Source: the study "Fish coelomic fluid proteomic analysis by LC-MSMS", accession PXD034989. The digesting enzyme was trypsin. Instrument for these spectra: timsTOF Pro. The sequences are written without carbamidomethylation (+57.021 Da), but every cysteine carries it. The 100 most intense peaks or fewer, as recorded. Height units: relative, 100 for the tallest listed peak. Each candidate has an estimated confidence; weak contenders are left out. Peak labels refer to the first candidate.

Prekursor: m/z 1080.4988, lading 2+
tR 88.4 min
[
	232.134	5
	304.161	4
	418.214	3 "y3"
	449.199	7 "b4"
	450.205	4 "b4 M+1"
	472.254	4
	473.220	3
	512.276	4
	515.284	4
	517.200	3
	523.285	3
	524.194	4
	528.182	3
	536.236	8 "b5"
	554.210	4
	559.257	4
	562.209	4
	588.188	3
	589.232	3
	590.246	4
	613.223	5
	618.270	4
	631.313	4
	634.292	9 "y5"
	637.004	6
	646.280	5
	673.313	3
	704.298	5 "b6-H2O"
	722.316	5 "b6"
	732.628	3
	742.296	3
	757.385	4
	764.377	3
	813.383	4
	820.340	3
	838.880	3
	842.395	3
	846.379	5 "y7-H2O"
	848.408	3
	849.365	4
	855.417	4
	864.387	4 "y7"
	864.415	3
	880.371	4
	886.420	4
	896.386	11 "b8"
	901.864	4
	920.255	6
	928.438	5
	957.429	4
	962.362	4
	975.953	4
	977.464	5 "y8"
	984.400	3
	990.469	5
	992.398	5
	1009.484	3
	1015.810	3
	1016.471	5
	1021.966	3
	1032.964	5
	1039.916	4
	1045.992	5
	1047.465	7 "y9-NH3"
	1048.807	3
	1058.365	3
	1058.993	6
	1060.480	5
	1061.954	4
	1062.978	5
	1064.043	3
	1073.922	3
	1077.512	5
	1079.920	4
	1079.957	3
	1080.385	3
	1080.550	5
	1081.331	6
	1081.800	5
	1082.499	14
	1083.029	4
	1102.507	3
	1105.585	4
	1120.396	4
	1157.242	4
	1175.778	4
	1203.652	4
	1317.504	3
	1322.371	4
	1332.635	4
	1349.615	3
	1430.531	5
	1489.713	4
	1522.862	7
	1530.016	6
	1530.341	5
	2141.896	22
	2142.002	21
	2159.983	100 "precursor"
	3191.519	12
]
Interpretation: DGLYSWSSSLSLTESEWGR
Confidence in the match: high
Alternatives: -
Modifications: none
Molecular formula: C95H138N24O34
Calculated monoisotopic mass: 2158.9807 Da
Matched intensity: 30%
Backbone bonds with an ion: 8 of 18
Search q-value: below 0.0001
Stretches of unproven order: D1-Y4, S9-S11, T13-E14, S15-E16, W17-R19